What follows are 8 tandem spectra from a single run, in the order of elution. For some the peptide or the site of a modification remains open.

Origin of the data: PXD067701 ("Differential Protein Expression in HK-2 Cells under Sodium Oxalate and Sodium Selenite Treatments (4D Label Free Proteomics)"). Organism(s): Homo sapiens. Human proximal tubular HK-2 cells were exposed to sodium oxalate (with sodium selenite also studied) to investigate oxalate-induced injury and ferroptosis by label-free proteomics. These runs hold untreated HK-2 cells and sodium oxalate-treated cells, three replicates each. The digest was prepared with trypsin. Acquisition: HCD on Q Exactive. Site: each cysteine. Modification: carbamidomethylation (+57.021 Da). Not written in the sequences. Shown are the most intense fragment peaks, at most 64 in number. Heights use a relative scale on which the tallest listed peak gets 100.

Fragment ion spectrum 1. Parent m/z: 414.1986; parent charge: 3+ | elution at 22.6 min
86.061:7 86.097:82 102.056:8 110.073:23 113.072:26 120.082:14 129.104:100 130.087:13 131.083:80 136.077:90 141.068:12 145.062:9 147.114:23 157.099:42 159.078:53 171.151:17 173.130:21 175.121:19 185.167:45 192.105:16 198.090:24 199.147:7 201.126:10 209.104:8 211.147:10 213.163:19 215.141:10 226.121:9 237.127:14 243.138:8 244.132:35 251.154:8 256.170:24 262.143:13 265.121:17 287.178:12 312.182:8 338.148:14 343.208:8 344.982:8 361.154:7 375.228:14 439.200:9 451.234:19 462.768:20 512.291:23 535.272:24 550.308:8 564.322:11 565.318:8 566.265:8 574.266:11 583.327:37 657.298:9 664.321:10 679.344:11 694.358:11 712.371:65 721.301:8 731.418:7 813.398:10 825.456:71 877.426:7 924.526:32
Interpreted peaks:
y1 +R: 175.121
y2 +H: 312.182
y4 +MM: 574.266
y5 +M[+15.9949]: 721.301
y5++: 361.154
y7++ +GV: 439.200
b2 +YT: 265.121
y5-CH4SO: 657.298
y7-CH4SO: 813.398
a2: 237.127
imm. H: 110.073
imm. Y: 136.077
Top hit: YTVGVM[+15.9949]MMHR
Estimated confidence: fair

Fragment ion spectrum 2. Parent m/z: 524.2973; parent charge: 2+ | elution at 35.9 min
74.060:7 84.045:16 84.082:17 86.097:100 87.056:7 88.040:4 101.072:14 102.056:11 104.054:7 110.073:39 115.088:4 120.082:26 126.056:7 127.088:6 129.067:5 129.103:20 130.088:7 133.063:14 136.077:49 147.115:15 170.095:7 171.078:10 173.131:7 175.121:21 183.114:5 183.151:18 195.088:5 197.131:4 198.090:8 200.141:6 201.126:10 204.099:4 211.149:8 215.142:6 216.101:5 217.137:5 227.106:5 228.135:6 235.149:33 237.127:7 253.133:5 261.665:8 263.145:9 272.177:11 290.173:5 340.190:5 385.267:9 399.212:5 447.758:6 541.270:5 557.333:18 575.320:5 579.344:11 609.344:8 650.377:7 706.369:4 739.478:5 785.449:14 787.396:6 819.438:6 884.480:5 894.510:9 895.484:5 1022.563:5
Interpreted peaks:
y1 +K: 147.115
y5: 557.333
y7 +EV: 785.449
y1-H2O: 129.103
y1-NH3: 130.088
y2-H2O: 200.141
y2-NH3: 201.126
internal-PEL: 340.190
imm. E-H2O: 84.045
imm. K-NH3: 84.082
imm. L/I: 86.097
imm. E: 102.056
imm. Y: 136.077
Top hit: YVEVPELAK
Estimated confidence: tentative

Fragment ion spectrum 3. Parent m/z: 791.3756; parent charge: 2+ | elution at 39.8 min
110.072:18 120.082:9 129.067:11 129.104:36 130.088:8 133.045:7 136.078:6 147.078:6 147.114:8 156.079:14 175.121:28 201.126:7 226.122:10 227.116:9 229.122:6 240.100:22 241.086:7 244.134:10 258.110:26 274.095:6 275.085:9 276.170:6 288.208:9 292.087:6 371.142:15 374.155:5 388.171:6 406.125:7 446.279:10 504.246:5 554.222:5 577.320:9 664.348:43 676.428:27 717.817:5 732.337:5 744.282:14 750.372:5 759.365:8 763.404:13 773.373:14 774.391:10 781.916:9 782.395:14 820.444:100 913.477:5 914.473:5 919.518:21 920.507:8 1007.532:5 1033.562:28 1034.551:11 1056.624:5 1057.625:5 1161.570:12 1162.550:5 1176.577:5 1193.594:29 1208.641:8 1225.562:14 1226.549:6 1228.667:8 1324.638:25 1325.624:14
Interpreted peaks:
y1 +R: 175.121
y2 +T: 276.170
y4 +GL: 446.279
y5 +M: 577.320
y6 +S: 664.348
y8 +GV: 820.444
y9 +V: 919.518
y10 +N: 1033.562
y11 +C: 1193.594
y12 +M: 1324.638
b2 +EQ: 258.110
y11-NH3: 1176.577
b2-H2O: 240.100
b2-NH3: 241.086
b3-H2O: 371.142
b6-H2O: 744.282
internal-GVS-H2O: 226.122
internal-GVS: 244.134
internal-CN: 275.085
internal-CNV: 374.155
internal-MCN: 406.125
imm. C(cam): 133.045
Top hit: EQMCNVGVSMGLTR
Estimated confidence: firm
Mods: only the fixed ones
Theoretical neutral mass: 1580.7109 Da
Source protein: Guanine nucleotide-binding protein-like 3 (GNL3, Q9BVP2)
Peptide ends: one end was not made by the enzyme
Order not fixed by the main ion series: E1-Q2, G7-V8, G11-L12

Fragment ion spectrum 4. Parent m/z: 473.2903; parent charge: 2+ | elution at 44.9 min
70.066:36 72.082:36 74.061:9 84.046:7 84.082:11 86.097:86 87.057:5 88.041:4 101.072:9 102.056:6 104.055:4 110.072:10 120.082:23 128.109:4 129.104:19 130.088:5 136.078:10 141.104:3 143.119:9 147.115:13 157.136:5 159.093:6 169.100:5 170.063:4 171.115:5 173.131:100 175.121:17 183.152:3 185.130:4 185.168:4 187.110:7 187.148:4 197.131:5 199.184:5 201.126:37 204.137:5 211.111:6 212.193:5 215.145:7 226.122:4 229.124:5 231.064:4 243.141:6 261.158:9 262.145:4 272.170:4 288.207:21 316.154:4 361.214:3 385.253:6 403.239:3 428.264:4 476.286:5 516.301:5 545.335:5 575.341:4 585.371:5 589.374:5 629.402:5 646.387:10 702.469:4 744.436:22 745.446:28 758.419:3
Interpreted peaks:
y1 +K: 147.115
y2 +D: 262.145
y3 +V: 361.214
y5 +AL: 545.335
y6 +T: 646.387
y7 +V: 745.446
b2 +SI: 201.126
b6: 585.371
y1-H2O: 129.104
y1-NH3: 130.088
a2: 173.131
internal-AL-CO: 157.136
internal-AL: 185.130
internal-IVTA: 385.253
imm. V: 72.082
imm. T: 74.061
imm. K-NH3: 84.082
imm. L/I: 86.097
imm. D: 88.041
Top hit: SIVTALVDK
Estimated confidence: firm
Mods: none
Theoretical neutral mass: 944.5542 Da
Source protein: Acyl-coenzyme A thioesterase 9, mitochondrial (ACOT9, Q9Y305)
Peptide ends: one end was not made by the enzyme
Order not fixed by the main ion series: S1-I2, A5-L6

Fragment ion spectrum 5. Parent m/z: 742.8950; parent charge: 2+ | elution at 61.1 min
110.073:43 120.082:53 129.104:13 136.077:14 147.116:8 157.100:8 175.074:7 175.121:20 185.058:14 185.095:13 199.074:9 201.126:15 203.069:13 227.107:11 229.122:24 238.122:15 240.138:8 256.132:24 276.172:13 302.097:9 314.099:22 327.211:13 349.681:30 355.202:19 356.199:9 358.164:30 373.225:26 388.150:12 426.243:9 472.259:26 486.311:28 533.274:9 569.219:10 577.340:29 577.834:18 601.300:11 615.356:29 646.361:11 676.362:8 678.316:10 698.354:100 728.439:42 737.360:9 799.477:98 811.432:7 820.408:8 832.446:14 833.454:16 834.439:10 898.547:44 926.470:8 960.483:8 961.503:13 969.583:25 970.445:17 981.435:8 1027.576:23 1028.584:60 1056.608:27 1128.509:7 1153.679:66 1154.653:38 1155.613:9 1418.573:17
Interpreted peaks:
y1 +R: 175.121
y2 +T: 276.172
y3 +P: 373.225
y4 +L: 486.311
y5 +E: 615.356
y6 +L: 728.439
y7 +A: 799.477
y8 +V: 898.547
y9 +A: 969.583
y10 +S: 1056.608
y11 +P: 1153.679
y11++: 577.340
b2 +DS: 203.069
y3-NH3: 356.199
b2-H2O: 185.058
b3-H2O: 314.099
a2: 175.074
internal-PS-CO: 157.100
internal-PS: 185.095
internal-EP: 227.107
internal-PSA-H2O: 238.122
internal-PSA: 256.132
internal-PSAV: 355.202
internal-PSAVA: 426.243
Top hit: DSEPSAVALELPTR
Estimated confidence: firm
Mods: none
Theoretical neutral mass: 1483.7518 Da
Source protein: Protein SON (SON, P18583)
Peptide ends: one end was not made by the enzyme
Order not fixed by the main ion series: D1-S2

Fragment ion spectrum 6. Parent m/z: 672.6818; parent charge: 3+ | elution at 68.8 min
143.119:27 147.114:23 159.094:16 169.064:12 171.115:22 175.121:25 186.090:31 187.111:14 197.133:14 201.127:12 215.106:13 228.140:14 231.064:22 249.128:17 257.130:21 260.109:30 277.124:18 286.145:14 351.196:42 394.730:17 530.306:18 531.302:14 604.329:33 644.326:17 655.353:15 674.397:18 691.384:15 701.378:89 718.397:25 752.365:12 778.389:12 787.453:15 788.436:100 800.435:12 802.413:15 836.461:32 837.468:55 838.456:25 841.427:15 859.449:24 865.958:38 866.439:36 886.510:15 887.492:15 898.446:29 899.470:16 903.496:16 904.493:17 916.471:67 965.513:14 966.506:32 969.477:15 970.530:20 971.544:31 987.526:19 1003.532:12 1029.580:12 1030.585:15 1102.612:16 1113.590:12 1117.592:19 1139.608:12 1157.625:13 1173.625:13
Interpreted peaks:
y1 +R: 175.121
y5: 604.329
y6 +P: 701.378
y6++: 351.196
y8 +GT: 859.449
y9 +G: 916.471
y10 +I: 1029.580
y12 +GA: 1157.625
b2 +GQ: 186.090
b3 +A: 257.130
y8-H2O: 841.427
y12-H2O: 1139.608
y14-H2O++: 655.353
b2-NH3: 169.064
b11-H2O: 969.477
internal-GIG: 228.140
y10 13C: 1030.585
Top hit: GQAATMEGIGAIGGTPPAFNR
Estimated confidence: good
Mods: none
Theoretical neutral mass: 2014.9895 Da
Source protein: Non-POU domain-containing octamer-binding protein (NONO, Q15233)
Peptide ends: one end was not made by the enzyme
Order not fixed by the main ion series: G1-Q2, A4-I9, G10-A11, G14-T15, P17-N20

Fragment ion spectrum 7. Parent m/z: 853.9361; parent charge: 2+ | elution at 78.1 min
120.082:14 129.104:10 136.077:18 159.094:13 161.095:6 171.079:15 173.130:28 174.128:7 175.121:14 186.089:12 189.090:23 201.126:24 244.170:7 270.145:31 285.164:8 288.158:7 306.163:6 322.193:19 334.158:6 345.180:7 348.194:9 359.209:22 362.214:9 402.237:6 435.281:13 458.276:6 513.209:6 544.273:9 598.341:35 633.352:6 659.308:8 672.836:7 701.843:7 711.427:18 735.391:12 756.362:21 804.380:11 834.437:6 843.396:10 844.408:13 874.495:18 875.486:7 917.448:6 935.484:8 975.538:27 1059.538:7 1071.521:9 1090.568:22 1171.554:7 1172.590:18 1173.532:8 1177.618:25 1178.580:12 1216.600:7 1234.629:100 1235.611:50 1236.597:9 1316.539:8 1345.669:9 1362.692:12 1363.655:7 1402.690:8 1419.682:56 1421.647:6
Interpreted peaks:
y1 +R: 175.121
y2 +F: 322.193
y3 +I: 435.281
y4 +Y: 598.341
y5 +I: 711.427
y6 +Y: 874.495
y7 +T: 975.538
y8 +D: 1090.568
y9 +S: 1177.618
y10 +G: 1234.629
y11 +Q: 1362.692
y12 +G: 1419.682
b2 +ST: 189.090
b3 +V: 288.158
b4 +G: 345.180
y10-H2O: 1216.600
y11-NH3: 1345.669
y11-H2O++: 672.836
y12-NH3: 1402.690
y12-NH3++: 701.843
b2-H2O: 171.079
b3-H2O: 270.145
a2: 161.095
internal-TV-CO: 173.130
internal-GQ: 186.089
internal-TV: 201.126
imm. F: 120.082
imm. Y: 136.077
Top hit: STVGQGSDTYIYIFR
Estimated confidence: firm
Mods: none
Theoretical neutral mass: 1705.8312 Da
Source protein: Cation-dependent mannose-6-phosphate receptor (M6PR, P20645)
Peptide ends: one end was not made by the enzyme
Order not fixed by the main ion series: S1-T2

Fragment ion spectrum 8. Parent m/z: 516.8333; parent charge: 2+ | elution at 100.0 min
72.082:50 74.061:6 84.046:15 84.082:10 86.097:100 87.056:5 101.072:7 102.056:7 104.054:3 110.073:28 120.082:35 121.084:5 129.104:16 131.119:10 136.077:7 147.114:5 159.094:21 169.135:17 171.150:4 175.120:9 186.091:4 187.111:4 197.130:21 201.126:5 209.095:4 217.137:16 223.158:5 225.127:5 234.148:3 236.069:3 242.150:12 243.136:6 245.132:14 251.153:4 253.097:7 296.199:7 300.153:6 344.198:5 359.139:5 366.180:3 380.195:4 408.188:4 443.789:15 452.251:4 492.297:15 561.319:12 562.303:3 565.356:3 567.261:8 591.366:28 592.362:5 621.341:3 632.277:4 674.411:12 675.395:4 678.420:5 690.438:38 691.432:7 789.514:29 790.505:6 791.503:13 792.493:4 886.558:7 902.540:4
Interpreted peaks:
y1 +K: 147.114
y2 +S: 234.148
y4 +FA: 452.251
y6 +LL: 678.420
y7 +L: 791.503
b2 +LQ: 242.150
y8-NH3: 902.540
b2-NH3: 225.127
imm. Q-NH3: 84.046
imm. K-NH3: 84.082
imm. L/I: 86.097
imm. Q: 101.072
imm. F: 120.082
imm. F 13C: 121.084
Top hit: LQLLLFASK
Estimated confidence: fair